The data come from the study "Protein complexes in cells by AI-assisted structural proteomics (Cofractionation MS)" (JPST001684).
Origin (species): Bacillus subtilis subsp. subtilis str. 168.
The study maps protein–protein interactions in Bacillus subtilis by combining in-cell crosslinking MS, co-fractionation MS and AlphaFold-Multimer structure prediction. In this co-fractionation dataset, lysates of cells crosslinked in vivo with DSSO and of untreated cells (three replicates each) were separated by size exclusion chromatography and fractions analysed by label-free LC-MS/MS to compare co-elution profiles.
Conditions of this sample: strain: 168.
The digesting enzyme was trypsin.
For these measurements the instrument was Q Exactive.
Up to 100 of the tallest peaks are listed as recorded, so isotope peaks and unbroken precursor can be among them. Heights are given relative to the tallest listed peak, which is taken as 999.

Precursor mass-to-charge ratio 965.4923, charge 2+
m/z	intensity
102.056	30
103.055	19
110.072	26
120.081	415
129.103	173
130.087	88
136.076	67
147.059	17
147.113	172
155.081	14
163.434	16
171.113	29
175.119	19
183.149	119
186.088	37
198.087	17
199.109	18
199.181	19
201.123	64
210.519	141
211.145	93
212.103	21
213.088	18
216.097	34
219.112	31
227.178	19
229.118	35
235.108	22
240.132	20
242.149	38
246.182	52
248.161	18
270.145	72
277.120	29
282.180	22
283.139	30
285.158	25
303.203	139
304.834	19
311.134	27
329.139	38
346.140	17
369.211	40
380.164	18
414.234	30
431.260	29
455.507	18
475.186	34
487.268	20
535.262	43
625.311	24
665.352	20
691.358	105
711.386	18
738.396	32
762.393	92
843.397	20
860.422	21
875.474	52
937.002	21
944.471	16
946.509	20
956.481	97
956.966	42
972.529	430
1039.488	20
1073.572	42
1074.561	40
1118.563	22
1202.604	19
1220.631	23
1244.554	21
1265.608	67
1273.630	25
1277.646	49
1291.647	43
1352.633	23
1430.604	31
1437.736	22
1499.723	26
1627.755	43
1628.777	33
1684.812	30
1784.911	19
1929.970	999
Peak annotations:
147.113,y(1) +K
246.182,y(2) +V
303.203,y(3) +G
431.260,y(4) +Q
665.352,y(6) +SF
329.139,b(4)
860.422,b(8)
1265.608,b(11) +YLE
1352.633,b(12) +S
1499.723,b(13) +F
1627.755,b(14) +Q
1684.812,b(15) +G
129.103,y(1)-H2O
130.087,y(1)-NH3
414.234,y(4)-NH3
1437.736,y(12)-NH3
311.134,b(4)-H2O
843.397,b(8)-NH3
1118.563,b(10)-H2O
102.056,a(1)
956.481,p-H2O^2+
956.966,p-NH3^2+
1929.970,p
120.081,immonium F
136.076,immonium Y
What it could be: {"EAGAFIDRYLESFQGVK": 0.99}
Chemical formula: C88H132N22O27
Error: +3.5 ppm
Cleavages seen: 8 of 16
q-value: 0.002
Protein match: DNA polymerase I (polA, O34996)
Observed mass: 1928.970 Da
Residues the ladder does not order: E1-A4, F5-R8, Y9-E11